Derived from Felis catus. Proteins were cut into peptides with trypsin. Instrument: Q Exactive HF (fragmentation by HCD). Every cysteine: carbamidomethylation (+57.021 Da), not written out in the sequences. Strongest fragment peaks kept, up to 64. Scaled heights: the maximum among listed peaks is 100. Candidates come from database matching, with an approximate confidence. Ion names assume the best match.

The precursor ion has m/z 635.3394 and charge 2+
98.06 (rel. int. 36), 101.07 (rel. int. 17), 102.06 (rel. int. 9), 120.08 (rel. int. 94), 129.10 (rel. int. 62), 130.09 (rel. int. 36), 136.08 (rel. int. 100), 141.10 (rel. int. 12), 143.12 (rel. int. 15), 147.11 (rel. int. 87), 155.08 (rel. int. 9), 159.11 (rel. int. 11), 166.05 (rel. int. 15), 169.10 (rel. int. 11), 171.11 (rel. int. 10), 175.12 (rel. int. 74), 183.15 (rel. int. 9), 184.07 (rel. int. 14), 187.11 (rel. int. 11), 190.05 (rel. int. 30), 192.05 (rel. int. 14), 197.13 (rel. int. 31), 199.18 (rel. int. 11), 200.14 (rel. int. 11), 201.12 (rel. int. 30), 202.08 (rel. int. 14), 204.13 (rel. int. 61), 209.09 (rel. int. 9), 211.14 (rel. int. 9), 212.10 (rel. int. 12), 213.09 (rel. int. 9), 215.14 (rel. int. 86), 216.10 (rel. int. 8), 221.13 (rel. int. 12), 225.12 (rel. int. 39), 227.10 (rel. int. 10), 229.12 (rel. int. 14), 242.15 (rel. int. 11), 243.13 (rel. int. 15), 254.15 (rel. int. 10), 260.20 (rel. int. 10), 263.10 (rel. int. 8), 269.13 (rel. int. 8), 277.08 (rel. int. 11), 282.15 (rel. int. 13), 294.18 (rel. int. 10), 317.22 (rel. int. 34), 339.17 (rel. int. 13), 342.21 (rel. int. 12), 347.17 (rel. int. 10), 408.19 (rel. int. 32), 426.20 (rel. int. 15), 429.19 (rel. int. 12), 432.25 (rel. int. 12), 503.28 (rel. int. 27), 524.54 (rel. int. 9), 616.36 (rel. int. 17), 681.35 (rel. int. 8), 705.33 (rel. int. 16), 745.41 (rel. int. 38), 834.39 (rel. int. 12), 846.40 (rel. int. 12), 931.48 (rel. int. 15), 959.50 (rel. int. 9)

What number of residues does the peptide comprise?
13 amino acid residues.

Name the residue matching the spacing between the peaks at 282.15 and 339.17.
Difference 57.02, in line with glycine (G) (residue mass 57.02).

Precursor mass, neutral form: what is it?
Neutral mass: 1268.664 Da; formula: (m/z − 1.00728) × 2.

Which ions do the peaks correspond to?
147.11 → y1
129.10 → y1-H2O
204.13 → y2
225.12 → b2
745.41 → y7
130.09 → y1-NH3
317.22 → y3
408.19 → b5-H2O
197.13 → a2
503.28 → y5
101.07 → imm Q
616.36 → y6
426.20 → b5
184.07 → int. GGS-H2O
202.08 → int. GGS
282.15 → b3
339.17 → b4
432.25 → y4
429.19 → int. ELAD
187.11 → y2-NH3
254.15 → a3
102.06 → imm E

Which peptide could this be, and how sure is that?
[Gln->pyro-Glu]-QLGGSVELADIGK [99%]

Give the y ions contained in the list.
y1, y2, y3, y4, y5, y6 and y7.